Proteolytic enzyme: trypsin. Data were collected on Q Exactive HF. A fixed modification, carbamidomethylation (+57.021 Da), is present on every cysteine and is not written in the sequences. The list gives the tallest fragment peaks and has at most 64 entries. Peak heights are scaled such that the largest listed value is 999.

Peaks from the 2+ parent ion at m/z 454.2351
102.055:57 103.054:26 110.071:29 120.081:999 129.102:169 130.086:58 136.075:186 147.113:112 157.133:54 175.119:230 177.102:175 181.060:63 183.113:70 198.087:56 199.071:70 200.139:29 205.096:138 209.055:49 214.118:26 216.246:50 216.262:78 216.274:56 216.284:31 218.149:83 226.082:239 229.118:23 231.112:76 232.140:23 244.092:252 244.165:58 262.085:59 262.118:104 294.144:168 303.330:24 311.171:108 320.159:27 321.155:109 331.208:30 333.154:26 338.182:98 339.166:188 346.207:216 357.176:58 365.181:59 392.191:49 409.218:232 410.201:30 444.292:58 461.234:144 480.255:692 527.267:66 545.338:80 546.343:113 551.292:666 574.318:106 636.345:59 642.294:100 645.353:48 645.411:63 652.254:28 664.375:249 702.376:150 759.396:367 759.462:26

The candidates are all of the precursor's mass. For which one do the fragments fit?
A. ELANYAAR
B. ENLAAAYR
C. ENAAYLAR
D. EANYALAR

Chosen: B (ENLAAAYR). Matching the b and y ions to the spectrum gives 2 for A, 8 for B, 3 for C and 1 for D.

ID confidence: confident
Identified fragments: 102.055 a1 | 136.075 immonium Y | 175.119 y1 | 214.118 internal AAA | 226.082 b2-H2O | 244.092 b2 | 321.155 y2-NH3 | 338.182 y2 | 339.166 b3-H2O | 357.176 b3 | 392.191 y3-NH3 | 409.218 y3 | 410.201 b4-H2O | 480.255 y4 | 551.292 y5 | 664.375 y6